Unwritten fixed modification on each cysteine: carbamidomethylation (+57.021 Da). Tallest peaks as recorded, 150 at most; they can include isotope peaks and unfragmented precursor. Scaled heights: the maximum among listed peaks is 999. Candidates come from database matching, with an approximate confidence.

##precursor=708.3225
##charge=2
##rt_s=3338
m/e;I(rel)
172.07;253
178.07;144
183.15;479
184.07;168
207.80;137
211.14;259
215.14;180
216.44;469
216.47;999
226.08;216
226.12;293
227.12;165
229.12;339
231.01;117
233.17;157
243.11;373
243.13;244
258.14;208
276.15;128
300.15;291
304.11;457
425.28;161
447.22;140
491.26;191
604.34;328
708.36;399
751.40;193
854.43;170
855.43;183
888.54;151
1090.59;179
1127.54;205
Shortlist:
* CQDNFFLTASGR - 0.90
Mods: only the fixed ones
Monoisotopic mass: 1414.6299 Da
Explained intensity: 11%
Source protein: Laminin subunit gamma 3 (LAMC3, F1N0T1)
Protein positions: 999-1010
Species: Bos taurus
Neutral mass: 1414.630 Da
Fragment ions: 491.26 [y5] | 604.34 [y6] | 751.40 [y7] | 1127.54 [y10]

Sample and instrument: This one is from Bos taurus. Sample conditions: material: anterior pituitary; time: 21 weeks of age. For digestion, trypsin was used. Recorded with HCD fragmentation (instrument: Q Exactive HF).